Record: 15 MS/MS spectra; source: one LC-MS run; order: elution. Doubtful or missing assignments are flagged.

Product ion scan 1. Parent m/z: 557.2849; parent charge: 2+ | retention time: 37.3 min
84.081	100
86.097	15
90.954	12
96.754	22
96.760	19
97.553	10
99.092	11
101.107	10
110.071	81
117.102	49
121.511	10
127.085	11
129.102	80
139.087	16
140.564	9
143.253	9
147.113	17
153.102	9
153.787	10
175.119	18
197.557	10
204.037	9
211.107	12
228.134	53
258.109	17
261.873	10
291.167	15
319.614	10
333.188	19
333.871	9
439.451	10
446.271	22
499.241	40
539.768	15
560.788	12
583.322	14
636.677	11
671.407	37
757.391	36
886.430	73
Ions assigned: nothing assigned
Best match: not identified

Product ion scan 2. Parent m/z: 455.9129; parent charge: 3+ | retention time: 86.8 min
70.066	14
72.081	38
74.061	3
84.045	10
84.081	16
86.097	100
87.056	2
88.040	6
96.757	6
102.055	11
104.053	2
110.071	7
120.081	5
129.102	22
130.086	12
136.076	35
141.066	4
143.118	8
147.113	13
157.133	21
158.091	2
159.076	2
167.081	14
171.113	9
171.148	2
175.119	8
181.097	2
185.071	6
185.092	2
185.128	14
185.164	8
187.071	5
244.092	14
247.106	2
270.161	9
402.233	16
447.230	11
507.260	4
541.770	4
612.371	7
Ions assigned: 175.12 is y1 +R, 541.77 is y10(2+), 185.13 is b2 +AL, 158.09 is y1-NH3, 157.13 is a2, 143.12 is int. GL-CO, 171.11 is int. GL, 72.08 is imm V, 74.06 is imm T, 86.10 is imm L/I, 87.06 is imm N, 88.04 is imm D, 110.07 is imm H
Best match: ALVGGLDNNHVTR (very low, 35%)

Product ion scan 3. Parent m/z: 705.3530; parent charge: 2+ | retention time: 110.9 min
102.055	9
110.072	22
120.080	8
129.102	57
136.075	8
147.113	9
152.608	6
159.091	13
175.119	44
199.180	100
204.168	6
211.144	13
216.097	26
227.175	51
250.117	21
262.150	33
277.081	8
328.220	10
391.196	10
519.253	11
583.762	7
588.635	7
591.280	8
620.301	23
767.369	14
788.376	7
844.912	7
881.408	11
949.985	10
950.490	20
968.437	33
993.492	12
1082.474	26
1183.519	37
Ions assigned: nothing assigned
Best match: unassigned

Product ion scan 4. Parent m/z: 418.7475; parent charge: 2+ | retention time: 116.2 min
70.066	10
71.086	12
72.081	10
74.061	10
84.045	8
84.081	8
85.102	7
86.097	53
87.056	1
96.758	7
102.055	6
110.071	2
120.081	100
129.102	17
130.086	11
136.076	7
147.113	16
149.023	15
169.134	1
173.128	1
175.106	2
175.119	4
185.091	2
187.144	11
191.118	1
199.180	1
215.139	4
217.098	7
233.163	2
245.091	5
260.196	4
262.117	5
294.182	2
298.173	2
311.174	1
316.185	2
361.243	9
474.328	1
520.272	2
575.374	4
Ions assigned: 147.11 is y1 +K, 260.20 is y2 +L, 361.24 is y3 +T, 474.33 is y4 +I, 575.37 is y5 +T, 262.12 is b2 +FN, 129.10 is y1-H2O, 130.09 is y1-NH3, 245.09 is b2-NH3, 187.14 is int. TI-CO, 215.14 is int. TI, 298.17 is int. TIT-H2O, 316.19 is int. TIT, 74.06 is imm T, 84.08 is imm K-NH3, 86.10 is imm L/I, 87.06 is imm N, 120.08 is imm F
Best match: FNTITLK (high, 85%)
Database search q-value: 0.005
Protein: Cystathionine beta-synthase (TRIADDRAFT_30632, B3S7J1)
Order taken from the database: F1-N2

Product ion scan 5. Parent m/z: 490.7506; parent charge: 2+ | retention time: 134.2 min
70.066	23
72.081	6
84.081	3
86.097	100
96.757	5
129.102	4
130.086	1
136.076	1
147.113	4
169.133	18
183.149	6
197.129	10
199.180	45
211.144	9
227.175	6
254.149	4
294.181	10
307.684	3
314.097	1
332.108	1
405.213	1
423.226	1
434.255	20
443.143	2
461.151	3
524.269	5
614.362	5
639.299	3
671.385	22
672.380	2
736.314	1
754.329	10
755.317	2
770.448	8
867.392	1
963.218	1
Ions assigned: 147.11 is y1 +K, 754.33 is y6, 867.39 is y7 +L, 227.18 is b2 +LL, 129.10 is y1-H2O, 130.09 is y1-NH3, 736.31 is y6-H2O, 199.18 is a2, 84.08 is imm K-NH3, 86.10 is imm L/I
Best match: LLTC[Carbamidomethyl]QM[Oxidation]AK (very low, 30%)

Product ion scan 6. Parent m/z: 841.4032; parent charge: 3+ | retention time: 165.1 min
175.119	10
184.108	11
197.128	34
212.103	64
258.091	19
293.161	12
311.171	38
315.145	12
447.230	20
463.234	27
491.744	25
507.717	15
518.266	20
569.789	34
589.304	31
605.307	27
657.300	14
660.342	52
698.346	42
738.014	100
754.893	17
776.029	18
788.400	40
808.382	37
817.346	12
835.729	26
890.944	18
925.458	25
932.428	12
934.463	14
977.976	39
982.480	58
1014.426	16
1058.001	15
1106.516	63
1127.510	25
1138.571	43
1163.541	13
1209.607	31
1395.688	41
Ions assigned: nothing assigned
Best match: unassigned

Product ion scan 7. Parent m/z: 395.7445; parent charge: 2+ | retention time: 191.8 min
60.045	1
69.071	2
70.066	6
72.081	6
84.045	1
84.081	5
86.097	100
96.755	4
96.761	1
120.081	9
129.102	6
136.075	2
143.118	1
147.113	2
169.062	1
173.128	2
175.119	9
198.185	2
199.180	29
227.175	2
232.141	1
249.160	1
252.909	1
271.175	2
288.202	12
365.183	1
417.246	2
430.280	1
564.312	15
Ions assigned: nothing assigned
Best match: unknown

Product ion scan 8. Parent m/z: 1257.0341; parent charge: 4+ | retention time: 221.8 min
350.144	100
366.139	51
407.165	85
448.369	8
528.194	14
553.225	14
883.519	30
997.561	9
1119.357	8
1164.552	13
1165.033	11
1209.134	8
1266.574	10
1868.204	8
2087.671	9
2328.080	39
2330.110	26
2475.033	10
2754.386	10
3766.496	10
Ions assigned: nothing assigned
Best match: none found

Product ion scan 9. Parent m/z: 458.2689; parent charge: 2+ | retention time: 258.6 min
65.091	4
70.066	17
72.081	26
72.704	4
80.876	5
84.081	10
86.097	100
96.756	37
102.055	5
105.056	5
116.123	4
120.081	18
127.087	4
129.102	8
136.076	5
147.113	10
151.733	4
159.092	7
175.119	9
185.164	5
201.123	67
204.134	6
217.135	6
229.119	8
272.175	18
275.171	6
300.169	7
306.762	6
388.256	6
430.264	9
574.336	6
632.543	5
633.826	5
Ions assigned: 147.11 is y1 +K, 204.13 is y2 +G, 275.17 is y3 +A, 388.26 is y4 +L, 574.34 is y5 +W, 229.12 is b2 +DL, 129.10 is y1-H2O, 201.12 is a2, 272.18 is int. LW-CO, 300.17 is int. LW, 84.08 is imm K-NH3, 86.10 is imm L/I, 159.09 is imm W
Best match: DLLWLAGK (high, 95%)
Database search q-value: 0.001
Order taken from the database: D1-L2

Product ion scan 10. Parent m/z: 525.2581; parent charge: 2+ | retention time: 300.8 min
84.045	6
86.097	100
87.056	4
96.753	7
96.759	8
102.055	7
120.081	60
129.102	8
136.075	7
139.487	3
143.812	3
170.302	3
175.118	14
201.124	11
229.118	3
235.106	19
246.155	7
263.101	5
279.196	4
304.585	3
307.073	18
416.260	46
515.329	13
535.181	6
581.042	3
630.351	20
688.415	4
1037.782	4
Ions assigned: nothing assigned
Best match: unknown

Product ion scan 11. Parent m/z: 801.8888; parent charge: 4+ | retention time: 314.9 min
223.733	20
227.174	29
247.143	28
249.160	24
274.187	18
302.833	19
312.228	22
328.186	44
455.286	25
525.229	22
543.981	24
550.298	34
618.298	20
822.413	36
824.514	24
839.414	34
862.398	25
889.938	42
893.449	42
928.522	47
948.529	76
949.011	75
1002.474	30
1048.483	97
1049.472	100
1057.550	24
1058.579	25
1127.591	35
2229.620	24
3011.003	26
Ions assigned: nothing assigned
Best match: no reliable match

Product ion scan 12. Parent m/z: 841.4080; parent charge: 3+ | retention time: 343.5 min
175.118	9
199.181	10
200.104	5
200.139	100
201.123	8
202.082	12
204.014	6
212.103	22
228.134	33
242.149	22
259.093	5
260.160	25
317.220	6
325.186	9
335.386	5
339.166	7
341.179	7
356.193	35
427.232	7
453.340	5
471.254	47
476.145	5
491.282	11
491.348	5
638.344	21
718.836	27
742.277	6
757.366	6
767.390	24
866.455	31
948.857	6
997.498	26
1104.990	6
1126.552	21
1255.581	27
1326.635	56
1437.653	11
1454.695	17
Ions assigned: nothing assigned
Best match: no confident match

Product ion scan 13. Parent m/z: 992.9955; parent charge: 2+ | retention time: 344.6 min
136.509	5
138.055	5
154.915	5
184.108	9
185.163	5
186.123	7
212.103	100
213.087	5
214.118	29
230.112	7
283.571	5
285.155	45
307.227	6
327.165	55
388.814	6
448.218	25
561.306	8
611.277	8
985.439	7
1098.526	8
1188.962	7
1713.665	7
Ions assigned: 230.11 is y2 +NP, 327.17 is y3 +P, 214.12 is b2 +NV, 285.16 is b3 +A, 448.22 is b4 +Y, 561.31 is b5 +L, 212.10 is y2-H2O, 213.09 is y2-NH3, 186.12 is a2
Best match: NVAYLPNGQNVLM[Oxidation]NLPNP picked at isotope +1 (high, 85%)
Order taken from the database: N1-V2, P6-L15, N17-P18

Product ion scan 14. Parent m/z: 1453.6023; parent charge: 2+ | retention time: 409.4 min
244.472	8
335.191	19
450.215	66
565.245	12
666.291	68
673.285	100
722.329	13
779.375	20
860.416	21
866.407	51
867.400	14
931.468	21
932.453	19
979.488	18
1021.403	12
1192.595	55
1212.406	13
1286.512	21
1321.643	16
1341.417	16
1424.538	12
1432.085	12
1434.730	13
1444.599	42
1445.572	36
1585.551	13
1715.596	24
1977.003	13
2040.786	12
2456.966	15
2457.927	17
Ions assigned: nothing assigned
Best match: no confident match

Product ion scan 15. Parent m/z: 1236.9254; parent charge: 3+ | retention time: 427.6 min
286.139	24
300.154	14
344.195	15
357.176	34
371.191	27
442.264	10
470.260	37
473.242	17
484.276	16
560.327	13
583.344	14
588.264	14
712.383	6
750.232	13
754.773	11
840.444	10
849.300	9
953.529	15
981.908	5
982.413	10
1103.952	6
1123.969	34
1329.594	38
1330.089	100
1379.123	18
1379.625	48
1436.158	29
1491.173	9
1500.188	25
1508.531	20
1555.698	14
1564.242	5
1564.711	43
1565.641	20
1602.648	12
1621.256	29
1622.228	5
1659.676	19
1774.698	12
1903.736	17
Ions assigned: nothing assigned
Best match: none found

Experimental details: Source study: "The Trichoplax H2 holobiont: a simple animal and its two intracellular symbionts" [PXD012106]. The sample analysed here came from Trichoplax sp. H2. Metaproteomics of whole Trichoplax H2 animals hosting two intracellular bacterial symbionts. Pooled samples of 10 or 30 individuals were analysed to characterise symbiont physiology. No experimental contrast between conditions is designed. Sample conditions: material: whole animals. The enzyme used for digestion was trypsin. The fragmentation method was HCD, and the measurements were made on Q Exactive.